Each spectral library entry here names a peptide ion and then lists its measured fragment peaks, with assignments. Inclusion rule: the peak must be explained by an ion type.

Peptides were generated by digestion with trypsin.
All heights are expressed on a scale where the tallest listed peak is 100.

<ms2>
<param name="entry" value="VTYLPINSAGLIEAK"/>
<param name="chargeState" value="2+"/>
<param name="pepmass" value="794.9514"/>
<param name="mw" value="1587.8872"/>
<mzs>129.102 130.086 136.075 147.113 173.128 183.113 183.149 201.123 211.144 218.149 237.123 249.159 265.117 277.154 325.186 329.180 346.175 364.186 378.201 412.217 449.274 460.275 477.269 540.277 556.818 613.358 630.380 701.420 788.449 902.492 1015.576 1094.615 1095.607 1112.628 1225.714 1388.774</mzs>
<intensities>6 2 74 4 8 11 13 11 8 6 4 13 8 4 6 5 91 16 5 4 8 6 4 1 21 3 12 6 10 21 7 4 5 100 7 3</intensities>
<annotation>"y1-H2O" "y1-NH3" "Y immonium" "y1" "a2" "b2-H2O" "int. LP-CO" "b2" "int. LP" "y2" "int. TY-CO" "int. YL-CO" "int. TY" "int. YL" "int. PIN" "y3-H2O" "b3-H2O" "b3" "int. TYL" "int. PINS" "a4" "y4" "b4" "int. PINSAG" "y11++" "y12++" "y6" "y7" "y8" "y9" "y10" "y11-H2O" "y11-NH3" "y11" "y12" "y13"</annotation>
</ms2>
Reliability: secure

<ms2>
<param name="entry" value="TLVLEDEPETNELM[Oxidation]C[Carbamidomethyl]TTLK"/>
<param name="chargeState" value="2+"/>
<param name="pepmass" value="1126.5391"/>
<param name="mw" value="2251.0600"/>
<mzs>185.165 187.144 213.159 215.139 243.133 245.076 260.197 296.197 314.207 342.201 358.160 361.244 374.120 409.279 427.291 457.229 462.291 487.201 538.322 556.334 571.235 622.322 653.348 669.307 671.360 694.837 705.358 717.831 726.838 769.356 782.389 800.400 818.439 882.439 1011.487 1162.577 1226.573 1355.613 1388.670 1434.652 1452.667 1517.707 1563.691 1581.711 1632.736 1696.732 1761.773 1807.767 1825.780</mzs>
<intensities>10 30 16 90 11 7 5 3 74 8 14 10 3 3 16 11 6 12 7 10 5 10 7 5 15 3 8 3 30 13 8 6 8 13 10 6 16 8 54 7 100 5 6 12 10 19 6 3 13</intensities>
<annotation>"int. LV-CO" "a2" "int. LV" "b2" "int. LE" "int. ED" "y2" "b3-H2O" "b3" "int. VLE" "int. LED" "y3" "int. EDE" "b4-H2O" "b4" "int. VLED" "y4" "int. LEDE" "b5-H2O" "b5" "int. PETNE" "y5" "b6-H2O" "y11-H2O++" "b6" "y12-CH4SO++" "y6-CH4SO" "y12-H2O++" "y12++" "y6" "b7-H2O" "b7" "y7-CH4SO" "y7" "y8" "y10-CH4SO" "y10" "y11" "y12-CH4SO" "y12-H2O" "y12" "y13-CH4SO" "y13-H2O" "y13" "y14-CH4SO" "y14" "y15-CH4SO" "y15-H2O" "y15"</annotation>
</ms2>
Reliability: secure

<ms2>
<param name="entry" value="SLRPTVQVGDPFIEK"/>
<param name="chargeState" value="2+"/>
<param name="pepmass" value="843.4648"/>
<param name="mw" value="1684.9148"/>
<mzs>120.081 129.102 130.086 147.113 173.128 201.123 215.139 217.133 243.134 245.128 258.144 276.154 357.224 358.210 389.239 487.255 527.288 575.813 633.359 654.392 782.453 881.517 938.542 1053.566 1297.694 1382.785 1410.772 1539.822</mzs>
<intensities>2 22 7 16 2 5 2 5 2 12 16 13 10 2 13 7 5 9 62 4 6 5 4 100 13 5 8 3</intensities>
<annotation>"F immonium" "y1-H2O" "y1-NH3" "y1" "a2" "b2" "int. IE-CO" "int. PF-CO" "int. IE" "int. PF" "y2-H2O" "y2" "b3" "int. PFI" "y3" "int. PFIE" "b10++" "b11++" "y5" "b6" "b7" "b8" "b9" "b10" "b12" "a13" "b13" "b14"</annotation>
</ms2>
Reliability: secure

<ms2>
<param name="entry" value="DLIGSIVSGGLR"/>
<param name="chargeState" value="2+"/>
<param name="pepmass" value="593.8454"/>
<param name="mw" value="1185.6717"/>
<mzs>175.119 201.123 229.118 399.224 489.276 588.344 701.429 788.460 845.483 958.569</mzs>
<intensities>26 67 37 14 27 26 14 17 100 23</intensities>
<annotation>"y1" "a2" "b2" "b4" "y5" "y6" "y7" "y8" "y9" "y10"</annotation>
</ms2>
Reliability: secure

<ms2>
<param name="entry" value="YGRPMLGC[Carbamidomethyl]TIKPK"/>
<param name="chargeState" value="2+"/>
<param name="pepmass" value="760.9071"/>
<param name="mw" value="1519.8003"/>
<mzs>129.102 133.043 147.113 226.155 244.165 331.143 372.260 377.192 518.739 687.853 718.367 751.899 752.400 935.419 1008.475 1018.463 1036.470 1121.565 1144.620 1149.552 1277.648</mzs>
<intensities>69 40 13 26 100 61 14 18 5 15 5 6 16 5 8 6 17 24 8 42 77</intensities>
<annotation>"y1-H2O" "C(cam) immonium" "y1" "y2-H2O" "y2" "int. LGC[Carbamidomethyl]" "y3" "b3" "b9++" "b12++" "b6" "p-H2O++" "p-NH3++" "b8" "a9" "b9-H2O" "b9" "a10" "y10" "b10" "b11"</annotation>
</ms2>
Reliability: secure

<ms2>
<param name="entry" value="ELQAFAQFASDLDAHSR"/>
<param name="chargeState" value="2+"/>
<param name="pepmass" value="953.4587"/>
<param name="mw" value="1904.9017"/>
<mzs>101.071 110.071 120.081 175.119 200.103 201.123 215.139 219.112 225.123 229.118 242.149 243.134 262.151 347.172 353.181 371.192 399.209 418.207 424.218 442.228 470.246 561.299 571.285 585.271 589.296 642.326 660.334 698.356 813.381 900.414 971.454 1118.522 1228.565 1229.556 1246.580 1317.615 1464.685 1535.715</mzs>
<intensities>26 5 16 21 24 28 26 17 18 13 21 13 22 20 74 47 17 11 47 35 68 10 17 16 14 11 12 40 11 56 80 91 14 24 60 100 55 37</intensities>
<annotation>"Q immonium" "H immonium" "F immonium" "y1" "int. QA" "int. DL-CO" "a2" "int. AF" "b2-H2O" "int. DL" "int. LQ" "b2" "y2" "int. QAF" "b3-H2O" "b3" "y3" "int. QAFA" "b4-H2O" "b4" "y4" "a5" "b5-H2O" "y5" "b5" "b6-H2O" "b6" "y6" "y7" "y8" "y9" "y10" "y11-H2O" "y11-NH3" "y11" "y12" "y13" "y14"</annotation>
</ms2>
Reliability: secure